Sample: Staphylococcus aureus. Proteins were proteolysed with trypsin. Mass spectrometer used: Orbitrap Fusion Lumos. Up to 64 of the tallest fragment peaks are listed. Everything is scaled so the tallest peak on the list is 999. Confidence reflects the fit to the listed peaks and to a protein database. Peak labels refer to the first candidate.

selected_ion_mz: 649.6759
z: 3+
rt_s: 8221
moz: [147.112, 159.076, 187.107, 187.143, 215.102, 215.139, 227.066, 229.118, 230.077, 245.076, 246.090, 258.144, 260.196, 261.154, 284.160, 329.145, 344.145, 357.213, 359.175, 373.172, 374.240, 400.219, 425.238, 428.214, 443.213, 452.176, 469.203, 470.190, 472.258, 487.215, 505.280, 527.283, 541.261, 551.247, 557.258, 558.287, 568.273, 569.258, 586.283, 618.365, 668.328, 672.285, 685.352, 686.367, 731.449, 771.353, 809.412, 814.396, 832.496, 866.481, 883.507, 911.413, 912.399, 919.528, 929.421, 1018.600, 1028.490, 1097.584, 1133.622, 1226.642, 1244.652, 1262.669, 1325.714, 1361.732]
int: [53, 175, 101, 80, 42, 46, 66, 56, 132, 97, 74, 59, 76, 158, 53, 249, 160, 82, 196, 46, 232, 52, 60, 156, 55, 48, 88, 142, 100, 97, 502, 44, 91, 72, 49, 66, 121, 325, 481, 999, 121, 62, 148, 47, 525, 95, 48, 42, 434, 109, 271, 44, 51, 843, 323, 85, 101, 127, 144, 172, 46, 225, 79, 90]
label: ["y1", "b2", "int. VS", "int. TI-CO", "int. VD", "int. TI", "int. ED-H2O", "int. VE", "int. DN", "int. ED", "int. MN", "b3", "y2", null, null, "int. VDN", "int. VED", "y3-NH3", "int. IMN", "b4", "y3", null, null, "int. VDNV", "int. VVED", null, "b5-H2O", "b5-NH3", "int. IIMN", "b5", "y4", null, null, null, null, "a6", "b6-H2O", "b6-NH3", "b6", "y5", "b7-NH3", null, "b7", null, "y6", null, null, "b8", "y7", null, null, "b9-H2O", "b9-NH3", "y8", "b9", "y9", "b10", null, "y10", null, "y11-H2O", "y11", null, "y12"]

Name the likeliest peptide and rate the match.
SAVDNVVEDVSTIIMNIK
How sure: confident

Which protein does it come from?
DNA-directed RNA polymerase subunit alpha (rpoA, P66705), residues 66 to 83.

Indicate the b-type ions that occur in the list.
b2, b3, b4, b5, b6, b7, b8, b9 and b10.